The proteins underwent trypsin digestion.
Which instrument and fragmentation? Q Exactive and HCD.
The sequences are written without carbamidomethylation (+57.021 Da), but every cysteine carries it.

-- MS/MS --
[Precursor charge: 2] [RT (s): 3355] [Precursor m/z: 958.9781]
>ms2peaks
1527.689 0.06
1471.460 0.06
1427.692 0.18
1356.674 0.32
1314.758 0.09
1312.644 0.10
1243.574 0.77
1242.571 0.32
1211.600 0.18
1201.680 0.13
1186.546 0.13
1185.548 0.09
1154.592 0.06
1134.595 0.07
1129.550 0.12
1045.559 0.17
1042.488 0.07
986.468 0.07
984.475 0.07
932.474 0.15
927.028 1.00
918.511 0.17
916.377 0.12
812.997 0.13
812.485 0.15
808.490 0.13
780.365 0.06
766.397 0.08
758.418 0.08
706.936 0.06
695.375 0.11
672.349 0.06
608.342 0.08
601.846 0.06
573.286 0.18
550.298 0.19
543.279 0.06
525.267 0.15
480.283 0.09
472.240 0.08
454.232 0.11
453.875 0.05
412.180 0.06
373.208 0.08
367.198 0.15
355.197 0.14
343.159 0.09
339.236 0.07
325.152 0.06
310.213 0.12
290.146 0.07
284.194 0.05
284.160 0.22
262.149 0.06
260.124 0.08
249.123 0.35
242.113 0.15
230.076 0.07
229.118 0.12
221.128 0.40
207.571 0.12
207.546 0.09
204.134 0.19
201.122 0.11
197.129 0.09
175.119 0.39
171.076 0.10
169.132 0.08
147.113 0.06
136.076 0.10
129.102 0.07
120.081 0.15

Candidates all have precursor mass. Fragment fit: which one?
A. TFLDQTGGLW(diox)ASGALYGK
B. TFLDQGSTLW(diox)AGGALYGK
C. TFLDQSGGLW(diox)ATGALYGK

Option A: TFLDQTGGLW(diox)ASGALYGK. b and y ions that find a matching peak: 12 for A, 7 for B and 7 for C.

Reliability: good, 90%
What each peak is: 120.081 imm. F, 129.102 y1-H2O, 136.076 imm. Y, 147.113 y1, 204.134 y2, 221.128 a2, 249.123 b2, 367.198 y3, 480.283 y4, 608.342 y6, 695.375 y7, 766.397 y8, 984.475 y9, 1154.592 y11, 1211.600 y12, 1312.644 y13